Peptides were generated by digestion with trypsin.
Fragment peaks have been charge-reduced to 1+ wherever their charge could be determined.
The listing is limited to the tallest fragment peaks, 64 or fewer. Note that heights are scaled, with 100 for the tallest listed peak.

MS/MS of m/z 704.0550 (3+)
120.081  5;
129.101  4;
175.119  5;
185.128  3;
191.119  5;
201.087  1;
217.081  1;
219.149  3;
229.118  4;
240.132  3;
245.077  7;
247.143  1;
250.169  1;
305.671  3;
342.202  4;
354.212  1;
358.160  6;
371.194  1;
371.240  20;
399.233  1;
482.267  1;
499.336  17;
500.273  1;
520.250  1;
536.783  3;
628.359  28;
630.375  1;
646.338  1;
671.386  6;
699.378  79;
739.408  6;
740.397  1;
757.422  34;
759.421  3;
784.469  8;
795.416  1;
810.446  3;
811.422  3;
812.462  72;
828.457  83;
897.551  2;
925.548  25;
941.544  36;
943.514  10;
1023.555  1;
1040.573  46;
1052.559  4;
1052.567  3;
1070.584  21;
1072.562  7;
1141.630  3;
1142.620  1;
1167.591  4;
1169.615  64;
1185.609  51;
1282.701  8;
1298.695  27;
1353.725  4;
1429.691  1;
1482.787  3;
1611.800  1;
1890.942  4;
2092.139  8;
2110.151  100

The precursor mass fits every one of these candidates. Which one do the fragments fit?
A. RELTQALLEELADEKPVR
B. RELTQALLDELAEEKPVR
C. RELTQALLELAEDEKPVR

RELTQALLDELAEEKPVR, labeled B.

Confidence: 99%
Peak identities:
- y1, 175.119
- int. AL, 185.128
- b3-H2O++, 191.119
- int. AE, 201.087
- int. DE-CO, 217.081
- int. LD, 229.118
- int. DE, 245.077
- y4++, 250.169
- b5-H2O++, 305.671
- int. LLD, 342.202
- y3-NH3, 354.212
- int. LDE, 358.160
- y3, 371.240
- b3, 399.233
- b4-H2O, 482.267
- y4, 499.336
- a6, 671.386
- b6, 699.378
- y6-H2O, 739.408
- y6-NH3, 740.397
- y6, 757.422
- a7, 784.469
- y7-H2O, 810.446
- b7, 812.462
- y7, 828.457
- a8, 897.551
- b8, 925.548
- y8, 941.544
- b9-NH3, 1023.555
- b9, 1040.573
- y9-H2O, 1052.567
- y9, 1070.584
- y10-H2O, 1167.591
- b10, 1169.615
- y10, 1185.609
- b11, 1282.701
- y11, 1298.695
- b12, 1353.725
- b13, 1482.787
- p, 2110.151